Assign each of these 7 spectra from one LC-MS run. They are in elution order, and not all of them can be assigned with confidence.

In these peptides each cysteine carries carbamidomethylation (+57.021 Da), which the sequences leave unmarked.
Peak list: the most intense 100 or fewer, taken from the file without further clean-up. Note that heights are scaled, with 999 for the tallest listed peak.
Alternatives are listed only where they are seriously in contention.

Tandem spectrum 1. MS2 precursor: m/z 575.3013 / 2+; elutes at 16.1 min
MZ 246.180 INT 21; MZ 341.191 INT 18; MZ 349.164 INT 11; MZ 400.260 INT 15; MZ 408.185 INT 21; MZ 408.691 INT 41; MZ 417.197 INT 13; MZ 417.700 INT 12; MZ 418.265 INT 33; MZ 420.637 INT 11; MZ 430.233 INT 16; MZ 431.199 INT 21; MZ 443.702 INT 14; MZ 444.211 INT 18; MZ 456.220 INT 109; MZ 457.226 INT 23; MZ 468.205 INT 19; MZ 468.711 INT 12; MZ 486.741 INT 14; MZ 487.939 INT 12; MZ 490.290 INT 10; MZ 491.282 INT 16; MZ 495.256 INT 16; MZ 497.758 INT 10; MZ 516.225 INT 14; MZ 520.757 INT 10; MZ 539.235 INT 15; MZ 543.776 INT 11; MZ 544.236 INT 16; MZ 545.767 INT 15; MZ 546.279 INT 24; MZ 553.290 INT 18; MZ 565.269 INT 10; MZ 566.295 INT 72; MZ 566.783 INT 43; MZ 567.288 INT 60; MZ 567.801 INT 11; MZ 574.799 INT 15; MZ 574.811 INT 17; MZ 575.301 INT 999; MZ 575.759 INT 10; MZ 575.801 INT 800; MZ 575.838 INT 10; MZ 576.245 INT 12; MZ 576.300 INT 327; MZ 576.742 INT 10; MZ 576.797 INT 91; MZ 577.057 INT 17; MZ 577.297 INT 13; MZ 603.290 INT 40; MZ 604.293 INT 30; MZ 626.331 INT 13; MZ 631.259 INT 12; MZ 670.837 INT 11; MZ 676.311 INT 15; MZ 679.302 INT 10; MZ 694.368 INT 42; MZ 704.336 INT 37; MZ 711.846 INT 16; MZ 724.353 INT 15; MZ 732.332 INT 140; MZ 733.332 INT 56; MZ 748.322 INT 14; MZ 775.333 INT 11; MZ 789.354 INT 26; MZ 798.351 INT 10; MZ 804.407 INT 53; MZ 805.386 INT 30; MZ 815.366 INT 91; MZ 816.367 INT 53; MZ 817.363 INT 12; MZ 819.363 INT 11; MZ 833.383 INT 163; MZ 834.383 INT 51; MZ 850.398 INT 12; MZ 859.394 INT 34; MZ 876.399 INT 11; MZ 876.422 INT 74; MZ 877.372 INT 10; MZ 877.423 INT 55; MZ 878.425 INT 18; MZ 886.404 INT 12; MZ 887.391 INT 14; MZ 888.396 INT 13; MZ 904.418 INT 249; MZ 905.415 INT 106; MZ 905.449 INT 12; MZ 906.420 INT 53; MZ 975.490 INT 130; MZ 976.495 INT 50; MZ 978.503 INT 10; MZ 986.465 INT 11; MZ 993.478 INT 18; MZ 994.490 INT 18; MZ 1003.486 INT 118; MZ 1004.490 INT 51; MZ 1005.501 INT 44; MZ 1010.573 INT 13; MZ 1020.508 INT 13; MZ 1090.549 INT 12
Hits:
1. RP(ox)ADFETAVK (favoured, 75%)
Peak labels: parent++ (575.301), parent++ iso1 (575.801), parent++ iso2 (576.300), b8+ (904.418), b7+ (833.383), b6+ (732.332), y9-H2O+ (975.490), b9+ (1003.486), b4+ (456.220), b8+ iso1 (905.415), parent++ iso3 (576.797), b7-H2O+ (815.366), a8+ (876.422), parent-H2O++ (566.295), parent-NH3++ iso1 (567.288), b6+ iso1 (733.332), a8+ iso1 (877.423), b8+ iso2 (906.420), b7-H2O+ iso1 (816.367), b9+ iso1 (1004.490), b7+ iso1 (834.383), y9-H2O+ iso1 (976.495), b9+ iso2 (1005.501), parent-NH3++ (566.783), y6+ (694.368), b5+ (603.290), a6+ (704.336), y4+ (418.265), b5+ iso1 (604.293), a7+ (805.386), b4+ iso1 (457.226), y2+ (246.180), b7-H2O++ (408.185), a8+ iso2 (878.425), b3+ (341.191), y9+ (993.478), y9+ iso1 (994.490), y4-H2O+ (400.260), b8-NH3+ (887.391), b8-H2O++ (443.702), b7++ (417.197), b8-NH3+ iso1 (888.396), b7-H2O+ iso2 (817.363), b7++ iso1 (417.700), b8-H2O+ (886.404), b9-NH3+ (986.465)

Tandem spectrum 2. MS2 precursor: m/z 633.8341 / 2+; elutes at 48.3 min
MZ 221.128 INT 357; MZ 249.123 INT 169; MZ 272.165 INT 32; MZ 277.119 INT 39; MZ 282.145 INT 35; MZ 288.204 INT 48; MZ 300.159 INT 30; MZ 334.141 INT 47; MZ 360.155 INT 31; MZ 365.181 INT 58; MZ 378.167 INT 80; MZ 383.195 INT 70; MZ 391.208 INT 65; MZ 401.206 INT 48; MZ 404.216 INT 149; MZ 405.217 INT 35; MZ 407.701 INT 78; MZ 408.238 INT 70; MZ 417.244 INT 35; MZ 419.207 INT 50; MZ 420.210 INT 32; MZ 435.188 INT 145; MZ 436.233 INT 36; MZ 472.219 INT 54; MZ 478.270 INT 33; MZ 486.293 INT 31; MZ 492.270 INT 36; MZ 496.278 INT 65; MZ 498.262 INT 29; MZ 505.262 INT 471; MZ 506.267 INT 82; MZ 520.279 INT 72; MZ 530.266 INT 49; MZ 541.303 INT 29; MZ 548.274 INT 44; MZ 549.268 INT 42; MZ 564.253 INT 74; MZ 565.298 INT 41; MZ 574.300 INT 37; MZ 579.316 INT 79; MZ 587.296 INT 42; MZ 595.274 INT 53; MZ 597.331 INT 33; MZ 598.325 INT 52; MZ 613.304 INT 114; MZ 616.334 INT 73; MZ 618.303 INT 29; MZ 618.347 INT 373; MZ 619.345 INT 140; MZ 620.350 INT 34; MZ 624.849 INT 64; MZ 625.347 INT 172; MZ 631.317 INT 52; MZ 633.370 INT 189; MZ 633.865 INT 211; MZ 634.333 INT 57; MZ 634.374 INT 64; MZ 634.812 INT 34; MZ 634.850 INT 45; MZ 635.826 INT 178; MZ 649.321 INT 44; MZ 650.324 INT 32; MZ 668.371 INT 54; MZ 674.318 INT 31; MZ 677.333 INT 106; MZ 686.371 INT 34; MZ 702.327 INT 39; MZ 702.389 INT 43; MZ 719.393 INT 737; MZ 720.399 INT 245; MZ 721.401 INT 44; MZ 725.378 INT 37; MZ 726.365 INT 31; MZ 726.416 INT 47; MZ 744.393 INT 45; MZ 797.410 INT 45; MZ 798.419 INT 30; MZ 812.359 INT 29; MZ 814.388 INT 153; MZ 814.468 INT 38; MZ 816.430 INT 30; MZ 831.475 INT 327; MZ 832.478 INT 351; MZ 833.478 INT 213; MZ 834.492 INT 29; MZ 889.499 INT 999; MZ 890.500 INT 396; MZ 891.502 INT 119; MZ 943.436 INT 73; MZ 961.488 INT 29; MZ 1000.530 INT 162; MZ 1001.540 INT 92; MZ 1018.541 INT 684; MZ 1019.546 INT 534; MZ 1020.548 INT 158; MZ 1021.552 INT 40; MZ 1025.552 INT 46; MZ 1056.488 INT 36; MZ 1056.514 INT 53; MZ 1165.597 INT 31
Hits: not identified

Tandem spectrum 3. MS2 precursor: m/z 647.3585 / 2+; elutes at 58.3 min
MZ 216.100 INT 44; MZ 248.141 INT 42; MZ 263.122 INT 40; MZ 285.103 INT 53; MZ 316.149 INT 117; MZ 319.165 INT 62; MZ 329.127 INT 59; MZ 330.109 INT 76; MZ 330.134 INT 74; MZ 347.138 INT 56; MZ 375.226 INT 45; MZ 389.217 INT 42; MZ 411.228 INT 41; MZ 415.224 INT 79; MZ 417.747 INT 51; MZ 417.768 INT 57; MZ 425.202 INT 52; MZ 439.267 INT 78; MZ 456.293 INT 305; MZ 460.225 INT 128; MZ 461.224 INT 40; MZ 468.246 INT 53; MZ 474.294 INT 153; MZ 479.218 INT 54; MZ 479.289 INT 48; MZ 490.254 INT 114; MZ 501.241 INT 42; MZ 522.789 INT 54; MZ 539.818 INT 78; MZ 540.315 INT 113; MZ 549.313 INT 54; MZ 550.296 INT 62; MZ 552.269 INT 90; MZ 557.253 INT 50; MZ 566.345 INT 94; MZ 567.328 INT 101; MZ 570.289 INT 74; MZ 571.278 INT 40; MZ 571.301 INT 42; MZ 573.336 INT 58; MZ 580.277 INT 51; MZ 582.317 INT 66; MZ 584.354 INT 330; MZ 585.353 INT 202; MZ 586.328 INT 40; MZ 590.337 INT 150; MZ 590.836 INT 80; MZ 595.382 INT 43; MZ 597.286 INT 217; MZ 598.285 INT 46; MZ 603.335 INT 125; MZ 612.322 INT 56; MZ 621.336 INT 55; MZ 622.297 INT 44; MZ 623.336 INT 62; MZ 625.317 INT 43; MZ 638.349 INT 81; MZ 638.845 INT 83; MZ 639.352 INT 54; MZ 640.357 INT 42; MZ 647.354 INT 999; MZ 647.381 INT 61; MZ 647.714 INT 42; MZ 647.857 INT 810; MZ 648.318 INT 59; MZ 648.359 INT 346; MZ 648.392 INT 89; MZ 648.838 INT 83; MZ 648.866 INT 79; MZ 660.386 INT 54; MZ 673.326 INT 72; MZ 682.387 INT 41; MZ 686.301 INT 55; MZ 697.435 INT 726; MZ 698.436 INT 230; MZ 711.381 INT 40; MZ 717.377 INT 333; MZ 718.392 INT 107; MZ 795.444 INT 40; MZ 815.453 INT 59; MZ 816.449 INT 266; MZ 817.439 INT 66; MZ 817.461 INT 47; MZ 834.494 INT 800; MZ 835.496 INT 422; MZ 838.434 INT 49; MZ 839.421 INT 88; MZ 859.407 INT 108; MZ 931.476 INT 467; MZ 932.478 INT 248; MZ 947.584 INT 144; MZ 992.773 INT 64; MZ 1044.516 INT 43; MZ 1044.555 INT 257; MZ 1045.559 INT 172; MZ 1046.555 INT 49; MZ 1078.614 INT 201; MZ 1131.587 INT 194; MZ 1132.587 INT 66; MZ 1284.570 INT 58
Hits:
1. NTMIHLQPAIR (secure, 99%)
Modified residues: none
Formula: C56H96N18O15S
Backbone bonds with an ion: 8 of 10
Specificity: one end was not made by the enzyme
Peak labels: y7+ (834.494), y6+ (697.435), y7+ iso1 (835.496), y5+ (584.354), y4+ (456.293), y6+ iso1 (698.436), b5+ (597.286), y5+ iso1 (585.353), y9+ (1078.614), y8++ (474.294), y10++ (590.337), y8+ (947.584), b4+ (460.225), y5-NH3+ (567.328), parent-NH3++ (638.845), parent-H2O++ (638.349), y10++ iso1 (590.836), y4-NH3+ (439.267), y9++ (539.818), b3-NH3+ (330.109), b3-H2O+ (329.127), b3+ (347.138), parent-NH3++ iso1 (639.352), b8++ (468.246), y7++ (417.747), b7+ (838.434), b5+ iso1 (598.285), b2+ (216.100), b4+ iso1 (461.224)

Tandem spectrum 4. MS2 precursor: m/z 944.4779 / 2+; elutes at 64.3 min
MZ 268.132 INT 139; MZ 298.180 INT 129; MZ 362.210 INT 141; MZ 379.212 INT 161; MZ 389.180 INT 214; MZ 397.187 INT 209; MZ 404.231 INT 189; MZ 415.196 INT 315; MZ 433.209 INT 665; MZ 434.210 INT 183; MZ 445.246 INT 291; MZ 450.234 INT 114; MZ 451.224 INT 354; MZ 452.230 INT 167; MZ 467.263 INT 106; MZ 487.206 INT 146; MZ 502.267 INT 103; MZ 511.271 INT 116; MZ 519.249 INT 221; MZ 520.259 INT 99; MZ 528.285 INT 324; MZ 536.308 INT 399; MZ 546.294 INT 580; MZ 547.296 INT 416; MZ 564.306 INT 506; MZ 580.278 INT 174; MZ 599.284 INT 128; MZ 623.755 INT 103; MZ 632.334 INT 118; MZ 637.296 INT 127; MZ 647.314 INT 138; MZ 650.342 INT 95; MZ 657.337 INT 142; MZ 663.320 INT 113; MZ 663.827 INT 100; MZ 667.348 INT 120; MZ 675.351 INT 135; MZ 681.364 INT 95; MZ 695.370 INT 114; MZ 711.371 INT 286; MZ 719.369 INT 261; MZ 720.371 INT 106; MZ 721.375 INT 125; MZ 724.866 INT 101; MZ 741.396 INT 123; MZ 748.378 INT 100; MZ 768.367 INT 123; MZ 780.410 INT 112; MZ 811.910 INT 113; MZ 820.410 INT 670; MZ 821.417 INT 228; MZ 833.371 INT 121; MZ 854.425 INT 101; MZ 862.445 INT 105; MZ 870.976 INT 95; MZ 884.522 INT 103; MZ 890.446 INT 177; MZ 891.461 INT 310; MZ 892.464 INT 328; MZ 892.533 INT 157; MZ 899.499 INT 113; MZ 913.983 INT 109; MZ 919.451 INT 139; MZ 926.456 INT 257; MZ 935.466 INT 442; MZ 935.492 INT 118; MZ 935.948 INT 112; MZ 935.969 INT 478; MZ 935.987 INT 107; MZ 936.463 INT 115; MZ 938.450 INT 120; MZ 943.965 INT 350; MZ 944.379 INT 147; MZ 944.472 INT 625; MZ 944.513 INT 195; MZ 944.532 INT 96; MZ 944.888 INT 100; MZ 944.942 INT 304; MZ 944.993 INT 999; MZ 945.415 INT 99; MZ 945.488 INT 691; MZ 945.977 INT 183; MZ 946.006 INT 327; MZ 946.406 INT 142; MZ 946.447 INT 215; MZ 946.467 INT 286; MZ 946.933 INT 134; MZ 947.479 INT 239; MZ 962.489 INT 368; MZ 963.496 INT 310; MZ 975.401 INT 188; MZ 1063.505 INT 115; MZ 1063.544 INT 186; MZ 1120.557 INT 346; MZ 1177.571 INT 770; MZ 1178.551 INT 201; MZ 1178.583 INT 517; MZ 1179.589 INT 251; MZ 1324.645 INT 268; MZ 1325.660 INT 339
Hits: no confident match

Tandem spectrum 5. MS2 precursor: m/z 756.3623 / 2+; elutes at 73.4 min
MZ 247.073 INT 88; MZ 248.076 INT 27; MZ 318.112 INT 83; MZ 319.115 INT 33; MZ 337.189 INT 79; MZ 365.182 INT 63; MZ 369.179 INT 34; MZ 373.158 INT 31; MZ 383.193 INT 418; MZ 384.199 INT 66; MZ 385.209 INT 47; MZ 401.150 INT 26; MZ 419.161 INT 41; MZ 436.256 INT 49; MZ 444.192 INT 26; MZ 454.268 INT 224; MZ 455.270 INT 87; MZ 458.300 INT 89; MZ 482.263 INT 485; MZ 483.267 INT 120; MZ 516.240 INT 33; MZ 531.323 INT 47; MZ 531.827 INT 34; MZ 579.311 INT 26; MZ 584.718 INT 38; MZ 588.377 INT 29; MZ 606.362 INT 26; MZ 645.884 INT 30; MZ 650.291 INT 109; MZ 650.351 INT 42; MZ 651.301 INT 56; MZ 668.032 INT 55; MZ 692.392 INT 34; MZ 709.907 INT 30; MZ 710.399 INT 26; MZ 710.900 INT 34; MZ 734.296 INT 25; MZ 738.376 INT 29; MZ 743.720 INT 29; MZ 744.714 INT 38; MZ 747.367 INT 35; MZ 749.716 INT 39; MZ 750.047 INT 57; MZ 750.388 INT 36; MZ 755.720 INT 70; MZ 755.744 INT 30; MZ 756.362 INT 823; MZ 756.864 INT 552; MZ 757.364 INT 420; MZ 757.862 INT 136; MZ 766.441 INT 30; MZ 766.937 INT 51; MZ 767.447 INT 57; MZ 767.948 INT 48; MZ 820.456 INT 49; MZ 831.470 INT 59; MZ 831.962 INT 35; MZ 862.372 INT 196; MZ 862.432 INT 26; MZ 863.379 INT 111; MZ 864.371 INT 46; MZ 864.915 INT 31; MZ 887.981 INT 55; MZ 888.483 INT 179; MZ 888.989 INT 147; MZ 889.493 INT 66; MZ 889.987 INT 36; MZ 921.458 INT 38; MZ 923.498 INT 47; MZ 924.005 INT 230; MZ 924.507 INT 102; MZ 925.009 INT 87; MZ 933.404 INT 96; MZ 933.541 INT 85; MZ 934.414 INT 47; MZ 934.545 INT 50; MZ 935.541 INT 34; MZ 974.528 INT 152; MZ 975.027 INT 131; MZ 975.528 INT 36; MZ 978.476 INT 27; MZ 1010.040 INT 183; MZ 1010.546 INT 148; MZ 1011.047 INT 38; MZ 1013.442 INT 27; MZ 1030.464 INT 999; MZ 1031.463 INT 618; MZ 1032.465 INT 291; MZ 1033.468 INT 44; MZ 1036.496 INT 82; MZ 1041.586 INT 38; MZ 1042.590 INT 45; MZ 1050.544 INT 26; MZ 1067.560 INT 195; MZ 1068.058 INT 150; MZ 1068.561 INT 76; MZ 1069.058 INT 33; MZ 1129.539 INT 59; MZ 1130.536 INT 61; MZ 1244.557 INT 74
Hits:
1. PGIDVPAPDMGTGER (secure, 99%)
Modified residues: none
Formula: C63H102N18O23S
Backbone bonds with an ion: 6 of 14
Specificity: one end was not made by the enzyme
Peak labels: y10+ (1030.464), parent++ (756.362), y10+ iso1 (1031.463), parent++ iso1 (756.864), b5+ (482.263), parent++ iso2 (757.364), b4+ (383.193), y10+ iso2 (1032.465), a5+ (454.268), y8+ (862.372), parent++ iso3 (757.862), b5+ iso1 (483.267), y8+ iso1 (863.379), y6+ (650.291), y9+ (933.404), int. DM (247.073), a5+ iso1 (455.270), y12+ (1244.557), b4+ iso1 (384.199), b4-H2O+ (365.182), y11+ iso1 (1130.536), y11+ (1129.539), int. GIDV (385.209), y9+ iso1 (934.414), y10+ iso3 (1033.468), b7+ (650.351), parent-H2O++ (747.367), y10-NH3+ (1013.442), int. DM iso1 (248.076), b6+ (579.311), b9+ (862.432), int. PDMG (401.150)

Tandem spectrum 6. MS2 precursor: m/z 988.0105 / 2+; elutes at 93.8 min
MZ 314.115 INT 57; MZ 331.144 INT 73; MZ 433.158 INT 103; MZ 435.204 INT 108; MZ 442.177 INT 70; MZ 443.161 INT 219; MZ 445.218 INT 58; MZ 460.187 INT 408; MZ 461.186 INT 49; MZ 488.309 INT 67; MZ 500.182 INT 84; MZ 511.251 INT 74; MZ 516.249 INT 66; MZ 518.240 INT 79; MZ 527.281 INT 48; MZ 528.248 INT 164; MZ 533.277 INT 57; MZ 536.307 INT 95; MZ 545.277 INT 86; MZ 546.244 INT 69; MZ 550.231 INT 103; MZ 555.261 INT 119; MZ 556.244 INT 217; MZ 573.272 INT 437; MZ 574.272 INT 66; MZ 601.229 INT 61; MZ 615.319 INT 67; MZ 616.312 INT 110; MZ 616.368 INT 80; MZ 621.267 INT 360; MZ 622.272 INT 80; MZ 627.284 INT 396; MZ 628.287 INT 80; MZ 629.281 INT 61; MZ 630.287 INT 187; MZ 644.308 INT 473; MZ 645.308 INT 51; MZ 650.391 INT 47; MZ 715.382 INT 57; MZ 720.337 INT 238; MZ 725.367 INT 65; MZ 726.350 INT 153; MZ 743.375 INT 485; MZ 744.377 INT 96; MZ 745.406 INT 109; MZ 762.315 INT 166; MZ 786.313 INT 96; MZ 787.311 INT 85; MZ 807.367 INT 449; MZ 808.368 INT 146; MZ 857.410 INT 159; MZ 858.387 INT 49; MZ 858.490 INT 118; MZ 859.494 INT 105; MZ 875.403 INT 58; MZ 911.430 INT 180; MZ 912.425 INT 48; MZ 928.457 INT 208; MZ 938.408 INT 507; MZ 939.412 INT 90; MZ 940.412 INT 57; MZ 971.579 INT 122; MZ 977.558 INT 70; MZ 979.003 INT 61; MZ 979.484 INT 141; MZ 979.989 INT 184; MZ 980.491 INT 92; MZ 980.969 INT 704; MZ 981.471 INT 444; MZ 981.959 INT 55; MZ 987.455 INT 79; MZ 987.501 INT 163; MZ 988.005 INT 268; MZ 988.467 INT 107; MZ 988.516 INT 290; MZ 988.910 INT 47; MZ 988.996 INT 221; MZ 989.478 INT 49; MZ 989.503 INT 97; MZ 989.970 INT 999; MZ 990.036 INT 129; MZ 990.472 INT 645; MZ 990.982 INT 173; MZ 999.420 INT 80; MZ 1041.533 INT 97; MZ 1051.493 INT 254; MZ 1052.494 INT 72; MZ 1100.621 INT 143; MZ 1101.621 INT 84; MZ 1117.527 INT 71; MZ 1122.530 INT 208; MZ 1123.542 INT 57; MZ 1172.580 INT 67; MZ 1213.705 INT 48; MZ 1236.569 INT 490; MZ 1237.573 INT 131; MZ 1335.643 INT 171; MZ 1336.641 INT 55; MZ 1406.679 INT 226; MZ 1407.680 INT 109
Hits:
1. SESD(me)LTDIEILEQDLIK (outside chance, 25%)
2. SE(me)SDLTDIEILEQDLIK (outside chance, 15%)
Same sequence; the site is what is uncertain.
Peak labels, taking the likeliest candidate: parent++ (988.005), b7+ (762.315), y9+ (1100.621), y8+ (971.579), y7+ (858.490), y6+ (745.406), y7+ iso1 (859.494), b4+ (433.158), y9+ iso1 (1101.621), y5+ (616.368), b10+ (1117.527), b5+ (546.244), y4+ (488.309), parent-H2O++ (979.003), b6-H2O+ (629.281), b8+ (875.403), y10+ (1213.705)

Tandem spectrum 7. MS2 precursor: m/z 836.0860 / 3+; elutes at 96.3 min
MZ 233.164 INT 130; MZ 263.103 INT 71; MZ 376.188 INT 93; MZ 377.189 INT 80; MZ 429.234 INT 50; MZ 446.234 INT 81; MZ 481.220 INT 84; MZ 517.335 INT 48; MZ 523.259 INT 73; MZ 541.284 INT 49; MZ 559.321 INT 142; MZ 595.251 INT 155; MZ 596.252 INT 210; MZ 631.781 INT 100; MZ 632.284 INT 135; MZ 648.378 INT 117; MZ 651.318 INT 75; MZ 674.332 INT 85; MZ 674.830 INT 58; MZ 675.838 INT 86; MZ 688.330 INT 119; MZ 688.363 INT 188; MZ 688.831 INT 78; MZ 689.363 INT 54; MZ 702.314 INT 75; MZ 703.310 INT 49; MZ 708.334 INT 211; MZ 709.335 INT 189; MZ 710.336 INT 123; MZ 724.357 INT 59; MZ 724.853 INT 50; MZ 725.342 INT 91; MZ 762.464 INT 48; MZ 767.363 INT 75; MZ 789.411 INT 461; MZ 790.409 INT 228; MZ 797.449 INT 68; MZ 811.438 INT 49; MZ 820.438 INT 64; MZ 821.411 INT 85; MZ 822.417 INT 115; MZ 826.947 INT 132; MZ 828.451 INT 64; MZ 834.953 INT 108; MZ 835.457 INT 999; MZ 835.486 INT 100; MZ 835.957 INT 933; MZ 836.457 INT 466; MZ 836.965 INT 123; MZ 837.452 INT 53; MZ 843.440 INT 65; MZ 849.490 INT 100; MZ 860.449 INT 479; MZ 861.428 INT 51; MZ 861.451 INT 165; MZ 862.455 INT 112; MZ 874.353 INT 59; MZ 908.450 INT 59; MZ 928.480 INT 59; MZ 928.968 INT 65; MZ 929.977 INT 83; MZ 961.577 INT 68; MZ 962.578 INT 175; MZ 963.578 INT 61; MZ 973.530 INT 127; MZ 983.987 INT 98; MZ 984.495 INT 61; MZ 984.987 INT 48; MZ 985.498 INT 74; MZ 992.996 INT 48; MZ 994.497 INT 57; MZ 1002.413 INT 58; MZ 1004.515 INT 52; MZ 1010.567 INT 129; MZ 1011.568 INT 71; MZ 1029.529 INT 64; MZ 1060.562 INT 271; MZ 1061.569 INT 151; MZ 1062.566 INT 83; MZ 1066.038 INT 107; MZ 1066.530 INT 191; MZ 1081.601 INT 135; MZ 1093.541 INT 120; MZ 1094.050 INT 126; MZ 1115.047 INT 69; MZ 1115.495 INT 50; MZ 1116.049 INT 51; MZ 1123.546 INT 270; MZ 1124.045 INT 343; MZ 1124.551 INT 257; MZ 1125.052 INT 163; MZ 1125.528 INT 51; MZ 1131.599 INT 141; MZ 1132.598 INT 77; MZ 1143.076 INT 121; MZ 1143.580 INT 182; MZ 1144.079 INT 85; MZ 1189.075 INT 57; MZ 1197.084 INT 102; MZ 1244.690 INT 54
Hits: not identified

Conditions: The sample was sourced from Adineta vaga. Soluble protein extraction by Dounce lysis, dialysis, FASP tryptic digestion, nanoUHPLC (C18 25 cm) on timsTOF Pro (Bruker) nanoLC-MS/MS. The sample: material: whole animal soluble protein extract. The sample was digested using trypsin. These spectra were measured on timsTOF Pro.